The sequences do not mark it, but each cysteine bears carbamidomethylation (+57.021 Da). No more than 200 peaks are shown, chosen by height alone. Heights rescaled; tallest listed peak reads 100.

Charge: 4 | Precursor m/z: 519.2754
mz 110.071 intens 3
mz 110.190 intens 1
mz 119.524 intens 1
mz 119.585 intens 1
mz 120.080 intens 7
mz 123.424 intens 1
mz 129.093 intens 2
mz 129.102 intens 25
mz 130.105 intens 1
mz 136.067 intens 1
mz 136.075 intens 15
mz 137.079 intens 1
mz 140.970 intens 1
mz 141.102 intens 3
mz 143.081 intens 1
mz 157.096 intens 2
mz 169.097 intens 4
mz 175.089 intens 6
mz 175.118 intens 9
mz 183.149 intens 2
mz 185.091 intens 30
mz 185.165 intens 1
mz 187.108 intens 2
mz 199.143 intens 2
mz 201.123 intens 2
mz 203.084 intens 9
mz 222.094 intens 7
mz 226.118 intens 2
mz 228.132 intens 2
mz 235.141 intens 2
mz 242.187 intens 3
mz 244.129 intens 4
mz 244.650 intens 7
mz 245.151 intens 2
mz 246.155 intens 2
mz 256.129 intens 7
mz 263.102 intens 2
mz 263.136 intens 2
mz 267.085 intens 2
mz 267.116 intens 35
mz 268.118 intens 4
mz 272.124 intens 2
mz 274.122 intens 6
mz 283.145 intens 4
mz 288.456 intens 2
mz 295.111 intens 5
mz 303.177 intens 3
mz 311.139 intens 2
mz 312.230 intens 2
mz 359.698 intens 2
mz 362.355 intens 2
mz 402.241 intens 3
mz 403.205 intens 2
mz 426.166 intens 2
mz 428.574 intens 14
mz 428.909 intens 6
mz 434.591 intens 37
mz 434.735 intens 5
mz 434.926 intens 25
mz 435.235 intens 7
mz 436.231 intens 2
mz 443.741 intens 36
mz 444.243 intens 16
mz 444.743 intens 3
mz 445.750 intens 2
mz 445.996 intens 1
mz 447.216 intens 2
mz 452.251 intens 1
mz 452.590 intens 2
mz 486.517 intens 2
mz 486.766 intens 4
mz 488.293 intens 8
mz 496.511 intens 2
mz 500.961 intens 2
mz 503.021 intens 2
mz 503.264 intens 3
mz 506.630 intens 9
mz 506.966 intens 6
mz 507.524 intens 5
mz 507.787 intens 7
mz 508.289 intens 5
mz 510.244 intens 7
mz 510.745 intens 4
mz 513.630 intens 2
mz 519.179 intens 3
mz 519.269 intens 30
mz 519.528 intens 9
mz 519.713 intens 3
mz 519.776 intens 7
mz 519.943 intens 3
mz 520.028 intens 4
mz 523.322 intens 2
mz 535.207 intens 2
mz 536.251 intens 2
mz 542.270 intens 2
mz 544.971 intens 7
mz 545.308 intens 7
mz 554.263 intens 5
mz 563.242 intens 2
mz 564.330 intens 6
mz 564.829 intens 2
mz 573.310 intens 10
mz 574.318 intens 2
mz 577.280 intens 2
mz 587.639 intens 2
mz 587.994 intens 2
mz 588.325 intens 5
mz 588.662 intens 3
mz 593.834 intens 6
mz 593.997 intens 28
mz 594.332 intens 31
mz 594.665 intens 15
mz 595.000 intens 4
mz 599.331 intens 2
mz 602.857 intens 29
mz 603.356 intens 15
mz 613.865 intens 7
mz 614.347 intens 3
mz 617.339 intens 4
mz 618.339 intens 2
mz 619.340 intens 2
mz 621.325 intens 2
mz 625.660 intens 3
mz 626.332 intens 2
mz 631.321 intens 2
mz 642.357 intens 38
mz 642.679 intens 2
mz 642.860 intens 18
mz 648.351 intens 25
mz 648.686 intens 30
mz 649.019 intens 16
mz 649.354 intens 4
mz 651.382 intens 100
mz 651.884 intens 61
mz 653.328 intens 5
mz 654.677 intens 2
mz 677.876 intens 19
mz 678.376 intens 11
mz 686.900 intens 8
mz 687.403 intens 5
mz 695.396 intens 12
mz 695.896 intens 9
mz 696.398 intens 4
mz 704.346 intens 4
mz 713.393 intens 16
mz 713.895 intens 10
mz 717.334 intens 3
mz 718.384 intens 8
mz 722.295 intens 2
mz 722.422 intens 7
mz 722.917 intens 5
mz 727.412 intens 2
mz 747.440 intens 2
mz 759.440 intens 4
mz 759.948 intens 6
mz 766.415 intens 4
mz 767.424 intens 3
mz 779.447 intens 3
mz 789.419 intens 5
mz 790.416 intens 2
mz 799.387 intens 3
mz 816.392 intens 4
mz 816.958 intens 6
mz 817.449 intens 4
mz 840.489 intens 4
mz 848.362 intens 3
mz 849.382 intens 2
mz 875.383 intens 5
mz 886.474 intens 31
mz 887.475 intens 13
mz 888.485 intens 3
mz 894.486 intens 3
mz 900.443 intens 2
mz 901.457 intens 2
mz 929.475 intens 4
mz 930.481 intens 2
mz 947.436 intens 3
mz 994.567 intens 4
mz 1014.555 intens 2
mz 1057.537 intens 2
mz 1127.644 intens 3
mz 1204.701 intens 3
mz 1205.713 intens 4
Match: MYFDKYVLKPATEGKQR (prob. 0.99)
Modifications: none
Backbone bonds with an ion: 15 of 16
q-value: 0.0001
Protein's organism: Homo sapiens
Order not fixed by the main ion series: G14-K15
Fragment matches: y1 175.118, y2 303.177, y4 488.293, y4++ 244.650, y5 617.339, y6 718.384, y6++ 359.698, y7 789.419, y8 886.474, y8++ 443.741, y9++ 507.787, y10 1127.644, y10++ 564.330, y11++ 613.865, y12++ 695.396, y13++ 759.440, y13+++ 506.630, y14++ 816.958, y14+++ 544.971, y15+++ 593.997, y15++++ 445.750, y16+++ 648.351, y16++++ 486.517, b2 295.111, b6 848.362, b7 947.436, y5-H2O 599.331, y8-H2O++ 434.735, a2 267.116, int YFD 426.166, int YFDK 554.263, immonium F 120.080, immonium Y 136.075, immonium Y isotope 137.079, y4++ isotope 245.151, a2 isotope 268.118, y8++ isotope 444.243, y8++ 2nd isotope 444.743, y15++++ isotope 445.996, y16++++ isotope 486.766, y13+++ isotope 506.966, y9++ isotope 508.289, y14+++ isotope 545.308, y10++ isotope 564.829, y15+++ isotope 594.332, y15+++ 2nd isotope 594.665, y15+++ 3rd isotope 595.000, y5 isotope 618.339, y16+++ isotope 648.686, y16+++ 2nd isotope 649.019, y16+++ 3rd isotope 649.354, y12++ isotope 695.896, y12++ 2nd isotope 696.398, y13++ isotope 759.948, y7 isotope 790.416, y8 isotope 887.475, y8 2nd isotope 888.485

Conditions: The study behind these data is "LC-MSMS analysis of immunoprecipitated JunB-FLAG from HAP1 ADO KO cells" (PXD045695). Derived from Homo sapiens. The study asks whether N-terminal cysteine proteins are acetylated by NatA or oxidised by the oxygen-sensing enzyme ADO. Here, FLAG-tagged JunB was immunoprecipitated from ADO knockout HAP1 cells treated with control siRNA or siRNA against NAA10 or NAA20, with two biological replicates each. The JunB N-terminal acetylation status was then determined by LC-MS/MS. The sample: strain: HAP1; material: cells; genotype: ADO knockout, transfected with JUNB-FLAG plasmid; health: chronic myelogenous leukemia derived cell line; treatment: non-targeting control siRNA; dose: 25 nM siRNA; medium: IMDM; extract: JUNB-FLAG immunoprecipitation (Flag-Trap), Arg-C digest. Acquisition details: instrument Orbitrap Eclipse, fragmentation HCD.